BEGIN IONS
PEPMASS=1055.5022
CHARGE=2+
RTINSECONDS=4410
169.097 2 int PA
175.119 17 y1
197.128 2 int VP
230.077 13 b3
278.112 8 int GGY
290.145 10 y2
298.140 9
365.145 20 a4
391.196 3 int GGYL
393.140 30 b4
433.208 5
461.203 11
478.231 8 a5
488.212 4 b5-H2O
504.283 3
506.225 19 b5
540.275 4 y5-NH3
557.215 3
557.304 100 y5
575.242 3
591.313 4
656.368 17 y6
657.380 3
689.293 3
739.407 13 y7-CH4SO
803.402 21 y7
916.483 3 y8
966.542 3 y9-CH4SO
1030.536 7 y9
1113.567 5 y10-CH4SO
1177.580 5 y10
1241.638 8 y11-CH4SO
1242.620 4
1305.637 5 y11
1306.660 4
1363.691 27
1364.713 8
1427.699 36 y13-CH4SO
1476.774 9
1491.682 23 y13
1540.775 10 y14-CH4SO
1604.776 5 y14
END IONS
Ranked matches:
1. DGGYLLGEQM(ox)NIM(ox)VPAVDR, very strong
PTMs: oxidation on M10 and oxidation on M13
Calculated mass: 2108.9871 Da
Intensity explained: 81%
Backbone bonds with an ion: 13 of 18
Source protein: Uncharacterized protein (PANT1444_LOCUS3279, A0A7S0E3B7)
Protein's organism: Phaeocystis antarctica
Order not fixed by the main ion series: D1-G3, G7-E8, P15-V17

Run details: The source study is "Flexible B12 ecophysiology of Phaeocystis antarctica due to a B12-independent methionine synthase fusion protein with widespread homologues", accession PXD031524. Source species: Phaeocystis antarctica. The protease used was trypsin. Tandem mass spectra were obtained on Q Exactive.